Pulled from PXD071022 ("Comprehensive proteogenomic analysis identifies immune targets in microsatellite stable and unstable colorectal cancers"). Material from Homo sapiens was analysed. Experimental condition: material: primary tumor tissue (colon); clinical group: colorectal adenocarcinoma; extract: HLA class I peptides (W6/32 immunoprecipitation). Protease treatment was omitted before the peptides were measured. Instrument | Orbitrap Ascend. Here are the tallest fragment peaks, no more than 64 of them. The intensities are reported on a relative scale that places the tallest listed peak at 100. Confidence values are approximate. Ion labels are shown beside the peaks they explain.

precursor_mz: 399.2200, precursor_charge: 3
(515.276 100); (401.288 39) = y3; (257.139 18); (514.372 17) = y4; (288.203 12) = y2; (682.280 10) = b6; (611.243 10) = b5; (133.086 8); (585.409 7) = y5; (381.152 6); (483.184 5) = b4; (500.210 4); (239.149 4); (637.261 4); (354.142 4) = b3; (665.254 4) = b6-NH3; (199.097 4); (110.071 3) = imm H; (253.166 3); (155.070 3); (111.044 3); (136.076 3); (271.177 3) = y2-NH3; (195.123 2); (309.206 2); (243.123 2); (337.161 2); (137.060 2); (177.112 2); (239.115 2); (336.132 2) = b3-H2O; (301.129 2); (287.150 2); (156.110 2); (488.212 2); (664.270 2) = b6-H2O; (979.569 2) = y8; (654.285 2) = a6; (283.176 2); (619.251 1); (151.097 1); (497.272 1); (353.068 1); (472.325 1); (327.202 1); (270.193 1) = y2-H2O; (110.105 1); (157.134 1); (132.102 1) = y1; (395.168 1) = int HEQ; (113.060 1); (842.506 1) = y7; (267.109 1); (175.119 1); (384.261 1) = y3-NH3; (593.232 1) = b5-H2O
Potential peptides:
* DTHEQAILRL	0.99
Modifications: none
Molecular formula: C51H86N16O17
Calculated mass: 1194.6357 Da
Precursor mass error: +2.1 ppm
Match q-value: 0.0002
Protein: Dolichyl-diphosphooligosaccharide--protein glycosyltransferase subunit 2 (RPN2, P04844)
Residues: 281-290
Protein's organism: Homo sapiens
Stretches of unproven order: D1-T2